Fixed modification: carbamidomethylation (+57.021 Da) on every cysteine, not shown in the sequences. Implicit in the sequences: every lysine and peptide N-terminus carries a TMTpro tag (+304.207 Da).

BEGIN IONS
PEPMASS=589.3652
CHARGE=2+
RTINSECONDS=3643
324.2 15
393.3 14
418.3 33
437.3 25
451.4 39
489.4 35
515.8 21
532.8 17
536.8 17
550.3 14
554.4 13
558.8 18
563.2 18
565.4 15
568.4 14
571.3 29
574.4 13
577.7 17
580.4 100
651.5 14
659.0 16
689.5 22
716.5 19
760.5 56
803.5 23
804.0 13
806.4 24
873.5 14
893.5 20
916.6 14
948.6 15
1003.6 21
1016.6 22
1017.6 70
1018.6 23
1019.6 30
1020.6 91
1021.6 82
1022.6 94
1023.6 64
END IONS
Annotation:
580.4: p-H2O++
760.5: y7
489.4: b2
418.3: b1
803.5: b5
689.5: y6
1003.6: b7
716.5: b4
916.6: b6
Proposed peptide: LAVQSLSR, probability 0.99
Elemental formula: C45[13C]7H93N13[15N]2O15
Error: +0.6 ppm
Intensity explained: 27%
Backbone bonds with an ion: 6 of 7
Protein match: Proteasome subunit alpha (prcA, A0A291Q4N4)
Protein positions: 182-189
Organism: Streptomyces formicae
Measured neutral mass: 1176.716 Da
Order not fixed by the main ion series: V3-Q4

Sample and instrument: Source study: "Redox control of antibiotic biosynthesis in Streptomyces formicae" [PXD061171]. Species: Streptomyces formicae. The protein sample was treated with trypsin for digestion. MS instrument: Orbitrap Eclipse | fragmentation: CID. Fragment tolerance: 0.5 m/z.